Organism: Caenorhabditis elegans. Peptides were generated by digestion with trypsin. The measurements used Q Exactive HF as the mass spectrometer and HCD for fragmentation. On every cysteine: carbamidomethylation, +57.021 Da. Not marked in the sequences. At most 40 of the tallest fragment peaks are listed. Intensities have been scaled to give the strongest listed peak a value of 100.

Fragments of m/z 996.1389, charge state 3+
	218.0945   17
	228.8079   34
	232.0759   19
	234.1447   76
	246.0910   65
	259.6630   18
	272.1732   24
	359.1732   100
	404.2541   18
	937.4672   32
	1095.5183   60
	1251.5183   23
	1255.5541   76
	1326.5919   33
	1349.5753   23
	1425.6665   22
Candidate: NMITGTSQADCAVLVVACGTGEFEAGISK
Certainty: 0.90
Not ruled out: none in contention
Modified residues: only the fixed ones | Molecular formula: C124H204N34O45S3 | Mass error: +2.2 ppm | Matched intensity: 85% | Bonds covered: 10 of 28 | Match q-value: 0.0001 | Protein's organism: Caenorhabditis elegans | Stretches of unproven order: N1-M2, T4-V13, L14-V15, G19-T20, G21-A25, G26-I27, S28-K29
Matched peaks: 218.09 [a2]; 232.08 [internal CA]; 234.14 [y2]; 246.09 [b2]; 359.17 [b3]; 404.25 [y4]; 937.47 [y9]; 1095.52 [y11]; 1255.55 [y12]; 1326.59 [y13]; 1349.58 [b13]; 1425.67 [y14]